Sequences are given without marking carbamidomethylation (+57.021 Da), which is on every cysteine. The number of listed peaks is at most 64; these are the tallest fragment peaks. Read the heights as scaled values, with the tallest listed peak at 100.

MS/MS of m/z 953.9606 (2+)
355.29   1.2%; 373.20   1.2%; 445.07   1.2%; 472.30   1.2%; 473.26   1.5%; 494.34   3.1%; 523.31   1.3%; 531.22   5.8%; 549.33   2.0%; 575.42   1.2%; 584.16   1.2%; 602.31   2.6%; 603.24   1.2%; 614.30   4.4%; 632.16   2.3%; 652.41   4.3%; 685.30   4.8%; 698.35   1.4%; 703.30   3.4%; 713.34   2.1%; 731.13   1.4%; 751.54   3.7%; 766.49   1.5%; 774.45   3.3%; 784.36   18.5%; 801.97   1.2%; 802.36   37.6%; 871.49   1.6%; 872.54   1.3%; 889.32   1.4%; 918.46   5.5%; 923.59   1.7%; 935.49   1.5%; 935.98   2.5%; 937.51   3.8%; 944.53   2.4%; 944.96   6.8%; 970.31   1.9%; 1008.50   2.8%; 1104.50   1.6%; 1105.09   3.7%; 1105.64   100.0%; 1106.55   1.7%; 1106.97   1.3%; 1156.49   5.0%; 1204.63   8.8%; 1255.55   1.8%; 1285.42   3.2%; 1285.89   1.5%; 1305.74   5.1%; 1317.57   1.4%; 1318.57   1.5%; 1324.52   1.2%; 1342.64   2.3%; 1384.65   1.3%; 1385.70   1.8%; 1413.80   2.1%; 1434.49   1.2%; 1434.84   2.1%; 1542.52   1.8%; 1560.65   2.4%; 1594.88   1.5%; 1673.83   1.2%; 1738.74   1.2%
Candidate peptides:
#1 APGSCETVPAGEVSAFLSK (0.99)
Precursor mass error: -4.0 ppm | Explained intensity: 77% | From protein: phosphoglycerate mutase (2,3-diphosphoglycerate-independent) (AB1Y20_001712, A0AB34KCV0) | Stretches of unproven order: P2-C5, G11-E12, S18-K19
Fragment assignments:
  494.34 y4+
  652.41 y6+
  751.54 y7+
  937.51 y9+
  1008.50 y10+
  1105.64 y11+
  1204.63 y12+
  1305.74 y13+
  1434.84 y14+
  918.46 y18++
  602.31 b6+
  703.30 b7+
  802.36 b8+
  1156.49 b12+
  1255.55 b13+
  1342.64 b14+
  1413.80 b15+
  1560.65 b16+
  1673.83 b17+
  685.30 b7-H2O+
  784.36 b8-H2O+
  774.45 a8+
  944.96 precursor-H2O++
  603.24 b6+ isotope
  1106.55 y11+ isotope

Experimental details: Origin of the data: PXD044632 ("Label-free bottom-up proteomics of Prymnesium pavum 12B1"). The sample under study is from Prymnesium parvum. Conditions of this sample: strain: 12B1; material: lyophilized cell pellet; extract: tryptic peptides (urea/SDS lysate). The digest was prepared with trypsin. For these measurements the instrument was Orbitrap Fusion and fragmentation was done by CID. Expect fragment mass errors of up to 0.5 m/z.